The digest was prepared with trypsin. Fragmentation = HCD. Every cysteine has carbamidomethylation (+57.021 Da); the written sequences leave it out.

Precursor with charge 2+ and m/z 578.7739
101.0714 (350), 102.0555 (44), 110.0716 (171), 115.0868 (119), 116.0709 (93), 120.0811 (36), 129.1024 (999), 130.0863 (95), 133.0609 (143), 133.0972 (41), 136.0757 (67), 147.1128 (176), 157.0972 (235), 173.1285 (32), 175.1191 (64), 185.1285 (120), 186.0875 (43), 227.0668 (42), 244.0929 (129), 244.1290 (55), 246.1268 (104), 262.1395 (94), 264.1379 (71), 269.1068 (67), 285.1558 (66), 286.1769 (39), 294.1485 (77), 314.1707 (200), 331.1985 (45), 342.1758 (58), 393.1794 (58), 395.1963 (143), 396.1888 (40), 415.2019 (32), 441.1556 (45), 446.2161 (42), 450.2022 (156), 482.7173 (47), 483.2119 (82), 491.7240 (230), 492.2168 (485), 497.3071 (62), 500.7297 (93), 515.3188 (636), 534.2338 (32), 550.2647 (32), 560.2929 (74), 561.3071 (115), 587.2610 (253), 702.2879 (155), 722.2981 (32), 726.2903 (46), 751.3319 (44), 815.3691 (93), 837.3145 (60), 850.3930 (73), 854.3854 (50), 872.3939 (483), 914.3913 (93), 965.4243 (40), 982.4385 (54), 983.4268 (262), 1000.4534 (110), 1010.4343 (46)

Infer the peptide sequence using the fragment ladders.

Neutral mass 1155.533 Da (precursor m/z 578.7739, 2+).

y series read C-terminus first; origin at water plus a proton (19.018):
y1 147.1128: +128.0950 = K
y2 262.1395: +115.0267 = D
y3 393.1794: +131.0399 = M
y4 450.2022: +57.0228 = G
y5 587.2610: +137.0588 = H
y6 702.2879: +115.0269 = tentatively D
y7 815.3691: +113.0812 = L/I
y8 872.3939: +57.0248 = G
y9 1000.4534: +128.0595 = Q
Subtracting the last y ion from MH+: 156.09 = a gap, perhaps R, or G + V

b series, read from the N-terminus, beginning at a proton (1.007):
b(n) 157.0972: +156.0899 = a gap, perhaps R, or G + V
b(n) 285.1558: +128.0586 = Q
b(n) 342.1758: +57.0200 = G
b(n) 1010.4343: +668.2585 = a gap of unknown composition
From the last b ion to the whole peptide (MH+ - H2O): 128.10 = K

Together the steps give [gap 156.0899]QGL[gap 115.0269]HGMDK, with each open stretch written as its mass. Any L could be I.

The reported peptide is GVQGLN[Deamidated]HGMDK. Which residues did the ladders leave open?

156.0899 = GV (calculated 156.090)
115.0269 = N[Deamidated] (calculated 115.027)
The whole peptide comes to 1155.534 Da, against 1155.533 measured.

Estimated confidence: almost certain
Annotation:
- 101.0714: Q immonium
- 110.0716: H immonium
- 129.1024: a2
- 130.0863: y1-NH3
- 147.1128: y1
- 157.0972: b2
- 186.0875: internal-QG
- 244.1290: y2-H2O
- 262.1395: y2
- 285.1558: b3
- 342.1758: b4
- 393.1794: y3
- 441.1556: internal-N[Deamidated]HGM
- 450.2022: y4
- 491.7240: y9-H2O^2+
- 492.2168: y9-NH3^2+
- 500.7297: y9^2+
- 550.2647: y10^2+
- 587.2610: y5
- 702.2879: y6
- 815.3691: y7
- 854.3854: y8-H2O
- 872.3939: y8
- 982.4385: y9-H2O
- 983.4268: y9-NH3
- 1000.4534: y9
- 1010.4343: b10